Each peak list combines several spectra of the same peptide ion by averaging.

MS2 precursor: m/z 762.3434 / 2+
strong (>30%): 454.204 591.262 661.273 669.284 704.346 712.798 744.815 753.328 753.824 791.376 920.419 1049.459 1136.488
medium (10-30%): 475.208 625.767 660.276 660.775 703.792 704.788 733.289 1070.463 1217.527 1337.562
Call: VSSNSEESIHFC[Carbamidomethyl]K
Match confidence: near certain, 99%
Modified residues: carbamidomethylation on C12
Elemental formula: C63H98N18O24S
Calculated monoisotopic mass: 1522.6722 Da
Residues whose order the peaks leave open: C12-K13
Marked peaks:
- 454.20: y3
- 475.21: b5
- 591.26: y4
- 625.77: y10^2
- 660.28: y11-H2O^2
- 660.78: y11-NH3^2
- 661.27: y11-NH3^2 M+1
- 669.28: y11^2
- 703.79: y12-H2O^2
- 704.35: y5
- 712.80: y12^2
- 733.29: b7
- 753.33: parent-H2O^2
- 753.82: parent-NH3^2
- 791.38: y6
- 920.42: y7
- 1049.46: y8
- 1070.46: b10
- 1136.49: y9
- 1217.53: b11
- 1337.56: y11

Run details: The sample under study is from Zea mays. Fragmentation was done with CID.